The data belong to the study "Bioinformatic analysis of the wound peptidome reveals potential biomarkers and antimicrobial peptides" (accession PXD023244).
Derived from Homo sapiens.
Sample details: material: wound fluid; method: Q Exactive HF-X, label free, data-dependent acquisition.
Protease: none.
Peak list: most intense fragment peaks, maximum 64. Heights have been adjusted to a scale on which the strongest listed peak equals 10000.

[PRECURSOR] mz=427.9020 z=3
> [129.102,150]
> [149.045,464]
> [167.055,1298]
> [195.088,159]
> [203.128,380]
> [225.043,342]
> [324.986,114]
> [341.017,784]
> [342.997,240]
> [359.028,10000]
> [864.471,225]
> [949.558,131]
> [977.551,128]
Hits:
* GHGKKVADALTNA, probability 0.90
Mods: none | Calculated mass: 1280.6837 Da | Precursor error: +0.4 ppm | Matched intensity: 4% | Bonds covered: 3 of 12 | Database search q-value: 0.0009 | Source protein: Hemoglobin subunit alpha (HBA1, P69905) | Location: 58-70 | Species: Homo sapiens | Measured neutral mass: 1280.684 Da
Fragment ions:
m/z 195.088: b2
m/z 864.471: b9
m/z 949.558: a10
m/z 977.551: b10